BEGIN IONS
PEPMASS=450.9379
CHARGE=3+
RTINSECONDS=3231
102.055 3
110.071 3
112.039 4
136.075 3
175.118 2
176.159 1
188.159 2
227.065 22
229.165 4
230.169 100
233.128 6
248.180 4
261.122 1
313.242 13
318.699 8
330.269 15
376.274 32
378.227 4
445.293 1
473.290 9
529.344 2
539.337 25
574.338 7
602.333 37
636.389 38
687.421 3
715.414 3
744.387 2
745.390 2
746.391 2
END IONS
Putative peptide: [Acetyl]-SDK[TMT6plex]LPYK[TMT6plex], probability 0.98
Elemental formula: C57[13C]8H105N11[15N]2O17
Error: -3.1 ppm
Intensity explained: 83%
Cleavages seen: 4 of 6
Precursor neutral mass: 1349.792 Da
Residues whose order the peaks leave open: S1-K3
Identified fragments:
  376.27 y1
  539.34 y2
  636.39 y3
  318.70 y3^2+
  602.33 b3
  715.41 b4
  227.07 b2-H2O
  102.06 a1
  574.34 a3
  687.42 a4
  233.13 internal-PY-CO
  261.12 internal-PY
  445.29 internal-DK[TMT6plex]-CO
  473.29 internal-DK[TMT6plex]
  136.08 immonium Y
  230.17 tag ion

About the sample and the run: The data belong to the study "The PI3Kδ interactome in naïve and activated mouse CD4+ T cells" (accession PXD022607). Sample: Mus musculus. Experimental condition: material: CD4+ T cell blasts; extract: streptavidin affinity purification; mixed: p110δ-AviTag vs control pull-down, unstimulated vs TCR-stimulated. The peptides come from proteins digested with trypsin. Acquired on Q Exactive Plus with HCD.